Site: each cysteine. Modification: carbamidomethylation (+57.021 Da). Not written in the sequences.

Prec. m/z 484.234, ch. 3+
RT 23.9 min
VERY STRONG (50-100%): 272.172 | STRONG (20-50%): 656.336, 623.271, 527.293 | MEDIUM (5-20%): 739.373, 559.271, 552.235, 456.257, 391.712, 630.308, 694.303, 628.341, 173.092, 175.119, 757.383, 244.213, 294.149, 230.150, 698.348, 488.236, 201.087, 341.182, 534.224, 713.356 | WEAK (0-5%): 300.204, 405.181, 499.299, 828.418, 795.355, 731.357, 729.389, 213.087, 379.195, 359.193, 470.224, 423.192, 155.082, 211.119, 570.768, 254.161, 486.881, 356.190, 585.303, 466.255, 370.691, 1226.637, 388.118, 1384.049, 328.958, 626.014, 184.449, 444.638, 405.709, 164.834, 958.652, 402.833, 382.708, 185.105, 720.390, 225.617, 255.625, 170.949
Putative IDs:
#1 ARVEAETAAEEM(+15.99)K [confident, 99%]
Calculated monoisotopic mass: 1449.6770 Da
Explained intensity: 58%
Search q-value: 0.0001
Identified fragments: 155.082 is int TA-H2O, 173.092 is int TA, 201.087 is int EA, 211.119 is b2-NH3, 230.150 is y2-CH4SO, 294.149 is y2, 359.193 is y3-CH4SO, 379.195 is b7++, 405.181 is y3-H2O, 405.709 is b8-H2O++, 423.192 is y3, 456.257 is b4, 488.236 is y4-CH4SO, 499.299 is a5, 527.293 is b5, 534.224 is y4-H2O, 552.235 is y4, 559.271 is y5-CH4SO, 570.768 is b11-NH3++, 623.271 is y5, 628.341 is a6, 630.308 is y6-CH4SO, 656.336 is b6, 694.303 is y6, 729.389 is a7, 731.357 is y7-CH4SO, 739.373 is b7-H2O, 757.383 is b7, 795.355 is y7, 828.418 is b8

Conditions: Sample species: Entamoeba histolytica HM-1:IMSS. Conditions of this sample: strain: HM-1:IMSS; material: trophozoites; genotype: empty vector (pEhEx-HA mock); treatment: DSP crosslinking; medium: BIS medium; extract: anti-HA co-immunoprecipitation eluate. Proteolytic enzyme: trypsin. Instrument used: Orbitrap Fusion Lumos.